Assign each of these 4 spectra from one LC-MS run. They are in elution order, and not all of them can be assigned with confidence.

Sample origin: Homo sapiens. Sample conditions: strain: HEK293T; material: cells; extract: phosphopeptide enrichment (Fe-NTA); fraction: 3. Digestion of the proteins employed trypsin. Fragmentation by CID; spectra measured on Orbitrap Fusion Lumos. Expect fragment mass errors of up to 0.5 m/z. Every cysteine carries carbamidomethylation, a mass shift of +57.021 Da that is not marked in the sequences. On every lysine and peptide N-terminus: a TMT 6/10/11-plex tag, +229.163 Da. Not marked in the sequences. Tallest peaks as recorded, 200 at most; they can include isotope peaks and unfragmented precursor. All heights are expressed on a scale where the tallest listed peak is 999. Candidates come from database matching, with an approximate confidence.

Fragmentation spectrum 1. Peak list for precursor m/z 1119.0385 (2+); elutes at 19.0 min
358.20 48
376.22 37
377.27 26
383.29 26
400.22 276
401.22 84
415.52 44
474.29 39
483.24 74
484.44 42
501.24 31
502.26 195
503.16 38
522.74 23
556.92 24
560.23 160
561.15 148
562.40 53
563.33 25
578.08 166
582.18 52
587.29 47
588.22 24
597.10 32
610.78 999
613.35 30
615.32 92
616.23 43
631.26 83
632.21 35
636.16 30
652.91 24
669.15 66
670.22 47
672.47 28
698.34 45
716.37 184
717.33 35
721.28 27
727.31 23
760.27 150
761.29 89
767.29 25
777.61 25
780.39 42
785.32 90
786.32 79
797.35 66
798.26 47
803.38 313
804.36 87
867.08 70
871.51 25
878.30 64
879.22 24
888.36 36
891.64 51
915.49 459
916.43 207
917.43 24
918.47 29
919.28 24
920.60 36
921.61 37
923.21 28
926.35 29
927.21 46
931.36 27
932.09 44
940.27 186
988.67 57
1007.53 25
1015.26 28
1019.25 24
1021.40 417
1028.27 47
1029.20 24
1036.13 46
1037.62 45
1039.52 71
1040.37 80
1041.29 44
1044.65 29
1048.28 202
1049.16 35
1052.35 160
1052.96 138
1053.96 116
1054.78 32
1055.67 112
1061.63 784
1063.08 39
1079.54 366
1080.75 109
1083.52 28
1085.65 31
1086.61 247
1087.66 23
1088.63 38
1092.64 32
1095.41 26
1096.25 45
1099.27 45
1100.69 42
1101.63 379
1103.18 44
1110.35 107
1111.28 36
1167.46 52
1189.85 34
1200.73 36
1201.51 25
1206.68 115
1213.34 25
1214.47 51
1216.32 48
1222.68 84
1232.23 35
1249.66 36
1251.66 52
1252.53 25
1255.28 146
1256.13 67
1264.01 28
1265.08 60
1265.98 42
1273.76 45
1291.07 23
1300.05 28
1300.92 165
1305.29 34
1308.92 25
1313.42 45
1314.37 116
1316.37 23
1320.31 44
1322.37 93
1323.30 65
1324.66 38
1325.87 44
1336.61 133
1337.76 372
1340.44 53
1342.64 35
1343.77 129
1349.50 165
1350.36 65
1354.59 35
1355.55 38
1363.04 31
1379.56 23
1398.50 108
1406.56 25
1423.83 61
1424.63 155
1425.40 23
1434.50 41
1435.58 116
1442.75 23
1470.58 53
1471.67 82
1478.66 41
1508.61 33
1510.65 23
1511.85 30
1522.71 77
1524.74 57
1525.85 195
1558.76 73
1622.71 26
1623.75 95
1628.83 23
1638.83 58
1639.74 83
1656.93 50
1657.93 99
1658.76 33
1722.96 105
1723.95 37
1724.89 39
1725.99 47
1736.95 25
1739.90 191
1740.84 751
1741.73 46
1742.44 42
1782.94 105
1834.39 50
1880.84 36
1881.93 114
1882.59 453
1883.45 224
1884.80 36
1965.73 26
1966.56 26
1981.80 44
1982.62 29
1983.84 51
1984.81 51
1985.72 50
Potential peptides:
- QGSITSPQANEQSVT[Phospho]PQR, 98%
Modified residues: phosphorylation on T15 | Formula: C86[13C]4H151N27[15N]O36P | Theoretical neutral mass: 2236.0688 Da | Cleavages seen: 9 of 17 | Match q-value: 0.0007 | Source protein: Serine/arginine repetitive matrix protein 2 (SRRM2, Q9UQ35) | Order not shown by the fragments: G2-S3, Q8-E11, S13-T15, P16-R18
Peaks accounted for: 400.22 = y3; 767.29 = y6; 1337.76 = y11; 1622.71 = y14; 358.20 = b1; 502.26 = b3; 615.32 = b4; 716.37 = b5; 803.38 = b6; 1342.64 = b11; 483.24 = y4-H3PO4; 797.35 = y7-H3PO4; 1040.37 = y9-H3PO4; 1336.61 = y12-H3PO4; 1524.74 = y14-H3PO4; 698.34 = b5-H2O; 785.32 = b6-H2O; 1324.66 = b11-H2O; 1638.83 = b14-H2O; 1639.74 = b14-NH3; 1739.90 = b15-H3PO4; 474.29 = a3; 1110.35 = p-H2O^2; 401.22 = y3 iso1; 503.16 = b3 iso1; 616.23 = b4 iso1; 717.33 = b5 iso1; 804.36 = b6 iso1; 1041.29 = y9-H3PO4 iso1

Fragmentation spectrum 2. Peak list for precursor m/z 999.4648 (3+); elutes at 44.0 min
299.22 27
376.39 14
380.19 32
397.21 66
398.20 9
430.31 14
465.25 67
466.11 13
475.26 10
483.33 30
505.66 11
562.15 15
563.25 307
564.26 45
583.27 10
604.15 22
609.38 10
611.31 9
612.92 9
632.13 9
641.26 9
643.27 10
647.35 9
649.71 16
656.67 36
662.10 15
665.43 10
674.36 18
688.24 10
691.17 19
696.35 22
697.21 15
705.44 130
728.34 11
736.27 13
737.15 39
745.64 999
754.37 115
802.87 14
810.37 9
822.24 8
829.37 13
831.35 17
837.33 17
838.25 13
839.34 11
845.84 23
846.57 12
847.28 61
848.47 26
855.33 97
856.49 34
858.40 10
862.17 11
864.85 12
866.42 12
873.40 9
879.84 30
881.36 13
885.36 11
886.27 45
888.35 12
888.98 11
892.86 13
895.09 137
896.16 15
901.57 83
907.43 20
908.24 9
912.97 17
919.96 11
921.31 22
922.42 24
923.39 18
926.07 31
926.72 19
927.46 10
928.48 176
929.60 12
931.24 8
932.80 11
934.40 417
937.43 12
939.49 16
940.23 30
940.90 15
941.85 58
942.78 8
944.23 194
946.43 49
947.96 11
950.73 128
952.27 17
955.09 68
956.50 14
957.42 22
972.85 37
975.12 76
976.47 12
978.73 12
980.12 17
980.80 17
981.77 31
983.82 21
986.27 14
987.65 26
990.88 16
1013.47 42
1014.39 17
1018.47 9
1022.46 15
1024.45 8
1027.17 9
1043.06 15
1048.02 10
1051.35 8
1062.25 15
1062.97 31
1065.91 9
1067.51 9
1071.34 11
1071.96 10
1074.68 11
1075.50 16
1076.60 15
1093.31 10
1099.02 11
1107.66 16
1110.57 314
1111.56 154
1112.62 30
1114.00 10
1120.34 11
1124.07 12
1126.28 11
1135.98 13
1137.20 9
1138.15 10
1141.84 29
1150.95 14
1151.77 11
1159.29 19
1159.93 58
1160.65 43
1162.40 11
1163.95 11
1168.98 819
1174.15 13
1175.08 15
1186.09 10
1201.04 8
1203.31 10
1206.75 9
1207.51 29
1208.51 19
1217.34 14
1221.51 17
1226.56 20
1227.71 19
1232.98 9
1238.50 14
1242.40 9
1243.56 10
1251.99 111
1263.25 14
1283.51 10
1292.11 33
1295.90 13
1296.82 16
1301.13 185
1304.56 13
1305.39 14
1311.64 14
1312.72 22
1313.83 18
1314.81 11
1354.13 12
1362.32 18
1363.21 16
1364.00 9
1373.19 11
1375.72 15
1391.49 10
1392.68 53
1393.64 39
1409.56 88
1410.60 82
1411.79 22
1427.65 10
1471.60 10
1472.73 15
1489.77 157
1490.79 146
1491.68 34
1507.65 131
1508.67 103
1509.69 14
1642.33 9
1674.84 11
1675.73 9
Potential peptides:
- S[Phospho]PSPPT[Phospho]QHTGQPPGQPSAPSQLSAPR, 35%
- S[Phospho]PS[Phospho]PPTQHTGQPPGQPSAPSQLSAPR, 35%
- S[Phospho]PSPPTQHT[Phospho]GQPPGQPSAPSQLSAPR, 20%
- SPS[Phospho]PPT[Phospho]QHTGQPPGQPSAPSQLSAPR, 5%
Same sequence; the site is what is uncertain.
Source protein: Rho GTPase-activating protein 17 (ARHGAP17, Q68EM7)
Peaks accounted for, assuming the first: 855.33 = y8; 1013.47 = y10; 1110.57 = y11; 1392.68 = y14; 1489.77 = y15; 745.64 = y15^2; 397.21 = b1; 1507.65 = b11; 944.23 = b15^2; 483.33 = b3-H3PO4; 563.25 = b3-H2O; 1409.56 = b11-H3PO4; 705.44 = b11-H3PO4^2; 895.09 = b15-H3PO4^2; 928.48 = a6; 1251.99 = y24^2 or y25-H3PO4^2; 398.20 = b1 iso1; 564.26 = b3-H2O iso1; 856.49 = y8 iso1; 1014.39 = y10 iso1; 1393.64 = y14 iso1; 1410.60 = b11-H3PO4 iso1; 1490.79 = y15 iso1; 1508.67 = b11 iso1

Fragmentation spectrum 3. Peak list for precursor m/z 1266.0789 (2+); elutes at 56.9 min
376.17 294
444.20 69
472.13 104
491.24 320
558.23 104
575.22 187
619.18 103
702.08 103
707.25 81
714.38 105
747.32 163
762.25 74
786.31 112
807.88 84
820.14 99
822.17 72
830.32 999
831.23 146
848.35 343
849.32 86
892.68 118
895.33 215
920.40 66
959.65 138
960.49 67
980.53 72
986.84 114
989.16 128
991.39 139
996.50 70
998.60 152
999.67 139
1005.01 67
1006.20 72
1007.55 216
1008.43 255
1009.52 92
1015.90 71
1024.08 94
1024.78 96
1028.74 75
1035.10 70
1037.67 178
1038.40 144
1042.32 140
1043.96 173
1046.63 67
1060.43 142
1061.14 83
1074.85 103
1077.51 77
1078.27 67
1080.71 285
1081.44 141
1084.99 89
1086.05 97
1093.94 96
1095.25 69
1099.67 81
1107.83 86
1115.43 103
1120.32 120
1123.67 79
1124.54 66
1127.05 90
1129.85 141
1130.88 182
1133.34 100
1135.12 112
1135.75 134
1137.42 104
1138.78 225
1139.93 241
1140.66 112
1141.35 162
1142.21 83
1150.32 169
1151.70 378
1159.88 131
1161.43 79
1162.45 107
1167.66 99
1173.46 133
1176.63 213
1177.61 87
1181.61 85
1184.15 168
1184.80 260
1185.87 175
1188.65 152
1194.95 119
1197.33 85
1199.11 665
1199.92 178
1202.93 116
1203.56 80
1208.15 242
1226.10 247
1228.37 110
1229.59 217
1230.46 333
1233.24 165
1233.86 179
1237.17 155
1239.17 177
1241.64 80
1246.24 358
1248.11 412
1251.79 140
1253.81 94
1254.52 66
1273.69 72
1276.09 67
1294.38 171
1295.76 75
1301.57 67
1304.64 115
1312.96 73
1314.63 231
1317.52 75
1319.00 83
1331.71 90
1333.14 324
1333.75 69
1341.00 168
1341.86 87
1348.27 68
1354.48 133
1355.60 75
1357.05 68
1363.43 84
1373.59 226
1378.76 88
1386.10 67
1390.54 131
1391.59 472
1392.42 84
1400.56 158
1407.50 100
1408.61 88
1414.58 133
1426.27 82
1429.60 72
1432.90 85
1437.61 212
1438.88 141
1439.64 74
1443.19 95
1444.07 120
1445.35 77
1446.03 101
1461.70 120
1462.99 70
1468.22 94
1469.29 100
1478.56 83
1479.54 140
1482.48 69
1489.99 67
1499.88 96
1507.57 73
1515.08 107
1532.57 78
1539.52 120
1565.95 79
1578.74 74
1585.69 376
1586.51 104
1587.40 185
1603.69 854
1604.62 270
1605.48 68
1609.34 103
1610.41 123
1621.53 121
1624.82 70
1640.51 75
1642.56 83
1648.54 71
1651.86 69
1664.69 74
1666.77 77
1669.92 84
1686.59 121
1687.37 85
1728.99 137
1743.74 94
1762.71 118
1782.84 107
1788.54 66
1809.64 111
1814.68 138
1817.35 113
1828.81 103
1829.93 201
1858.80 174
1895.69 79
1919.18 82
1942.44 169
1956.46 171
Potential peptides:
- ELFQT[Phospho]PDHTEESTTDDK, 80%
- ELFQTPDHTEES[Phospho]TTDDK, 5%
- ELFQTPDHT[Phospho]EESTTDDK, 5%
Same sequence; the site is what is uncertain.
Source protein: Proliferation marker protein Ki-67 (MKI67, P46013)
Peaks accounted for, assuming the first: 376.17 = y1; 491.24 = y2; 707.25 = y4; 895.33 = y6; 1254.52 = y9; 1391.59 = y10; 1603.69 = y12; 472.13 = b2; 619.18 = b3; 747.32 = b4; 1140.66 = b7; 1507.57 = b10; 1686.59 = y13-H3PO4; 1814.68 = y14-H3PO4; 1895.69 = y14-NH3; 830.32 = b5-H3PO4; 1008.43 = b6-NH3; 444.20 = a2; 1007.55 = b6-H2O or y7-NH3; 831.23 = b5-H3PO4 iso1; 1009.52 = b6-NH3 iso1; 1392.42 = y10 iso1; 1604.62 = y12 iso1

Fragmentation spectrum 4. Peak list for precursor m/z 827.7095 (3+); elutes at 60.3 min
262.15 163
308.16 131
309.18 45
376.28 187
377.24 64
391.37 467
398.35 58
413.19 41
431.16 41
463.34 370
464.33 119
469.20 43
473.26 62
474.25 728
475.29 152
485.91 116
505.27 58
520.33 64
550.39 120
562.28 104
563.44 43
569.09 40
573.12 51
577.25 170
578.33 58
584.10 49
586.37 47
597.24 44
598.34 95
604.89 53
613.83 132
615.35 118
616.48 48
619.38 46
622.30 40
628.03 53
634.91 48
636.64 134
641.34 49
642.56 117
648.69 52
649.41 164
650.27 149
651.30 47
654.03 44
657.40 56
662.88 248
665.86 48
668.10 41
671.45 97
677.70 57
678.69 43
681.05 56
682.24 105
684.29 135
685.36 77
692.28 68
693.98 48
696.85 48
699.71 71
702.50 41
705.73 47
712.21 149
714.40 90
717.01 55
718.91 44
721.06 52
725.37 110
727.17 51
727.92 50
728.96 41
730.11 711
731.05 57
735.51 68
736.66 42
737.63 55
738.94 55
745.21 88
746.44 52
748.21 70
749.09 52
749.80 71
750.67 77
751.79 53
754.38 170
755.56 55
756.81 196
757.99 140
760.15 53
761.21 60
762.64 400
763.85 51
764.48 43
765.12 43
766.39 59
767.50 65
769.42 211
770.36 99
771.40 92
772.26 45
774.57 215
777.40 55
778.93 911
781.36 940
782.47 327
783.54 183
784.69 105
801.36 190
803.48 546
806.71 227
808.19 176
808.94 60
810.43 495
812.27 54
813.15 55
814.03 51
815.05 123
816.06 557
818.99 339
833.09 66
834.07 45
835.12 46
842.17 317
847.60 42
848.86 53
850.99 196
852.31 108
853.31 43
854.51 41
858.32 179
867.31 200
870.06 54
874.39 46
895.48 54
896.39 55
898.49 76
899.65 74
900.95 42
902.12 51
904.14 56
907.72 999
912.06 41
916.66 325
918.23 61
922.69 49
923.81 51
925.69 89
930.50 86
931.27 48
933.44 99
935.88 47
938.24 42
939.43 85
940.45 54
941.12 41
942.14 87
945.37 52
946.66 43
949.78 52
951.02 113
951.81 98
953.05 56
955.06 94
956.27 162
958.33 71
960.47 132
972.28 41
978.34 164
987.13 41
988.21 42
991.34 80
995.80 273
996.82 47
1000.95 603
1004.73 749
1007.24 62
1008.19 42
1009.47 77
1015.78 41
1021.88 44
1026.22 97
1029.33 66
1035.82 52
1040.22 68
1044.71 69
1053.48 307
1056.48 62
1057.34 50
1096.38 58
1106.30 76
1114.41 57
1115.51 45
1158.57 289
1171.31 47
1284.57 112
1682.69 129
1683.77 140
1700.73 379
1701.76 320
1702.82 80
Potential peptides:
- S[Phospho]PT[Phospho]PPSSAGLGSNSAPPIPDSR, 55%
- S[Phospho]PTPPSS[Phospho]AGLGSNSAPPIPDSR, 15%
- SPT[Phospho]PPSS[Phospho]AGLGSNSAPPIPDSR, 10%
- S[Phospho]PTPPS[Phospho]SAGLGSNSAPPIPDSR, 5%
Same sequence; the site is what is uncertain.
Source protein: Calcium homeostasis endoplasmic reticulum protein (CHERP, Q8IWX8)
Peaks accounted for, assuming the first: 262.15 = y2; 474.25 = y4; 781.36 = y7; 391.37 = y7^2; 852.31 = y8; 939.43 = y9; 1053.48 = y10; 956.27 = b6; 1114.41 = b8; 1284.57 = b10; 671.45 = b11^2; 1700.73 = b15; 850.99 = b15^2; 1004.73 = b18^2; 577.25 = b3-H3PO4; 858.32 = b6-H3PO4; 1682.69 = b15-H2O; 842.17 = b15-H2O^2; 684.29 = y6 or y14^2; 754.38 = y16-H2O^2 or b4-H2O; 475.29 = y4 iso1; 578.33 = b3-H3PO4 iso1; 782.47 = y7 iso1; 853.31 = y8 iso1; 940.45 = y9 iso1; 1115.51 = b8 iso1; 1683.77 = b15-H2O iso1; 1701.76 = b15 iso1